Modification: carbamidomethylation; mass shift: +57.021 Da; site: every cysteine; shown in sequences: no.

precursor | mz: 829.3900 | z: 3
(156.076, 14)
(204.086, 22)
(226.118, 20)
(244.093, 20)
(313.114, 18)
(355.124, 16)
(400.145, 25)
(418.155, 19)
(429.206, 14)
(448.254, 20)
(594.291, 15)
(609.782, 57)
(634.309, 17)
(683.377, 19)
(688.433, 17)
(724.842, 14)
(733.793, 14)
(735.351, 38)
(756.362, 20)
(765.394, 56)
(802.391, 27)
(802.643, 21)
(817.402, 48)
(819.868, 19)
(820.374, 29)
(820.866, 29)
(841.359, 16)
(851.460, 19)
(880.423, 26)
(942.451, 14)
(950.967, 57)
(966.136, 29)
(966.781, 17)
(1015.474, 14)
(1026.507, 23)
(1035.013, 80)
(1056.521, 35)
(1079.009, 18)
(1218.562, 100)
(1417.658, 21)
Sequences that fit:
1. GDASSPAPATTLAQPQQNQTQTHH	0.90
Theoretical neutral mass: 2485.1582 Da | Precursor error: -4.0 ppm | Matched intensity: 43% | Cleavages seen: 6 of 23 | Organism: Homo sapiens
Annotation: y1 at 156.076 | int QP at 226.118 | b3 at 244.093 | b4-H2O at 313.114 | b5-H2O at 400.145 | b5 at 418.155 | y10++ at 609.782 | y17-NH3++ at 942.451 | y17++ at 950.967 | y19-NH3++ at 1026.507 | y19++ at 1035.013 | y10 at 1218.562 | y12 at 1417.658

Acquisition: Organism(s): Homo sapiens. These are HCD spectra.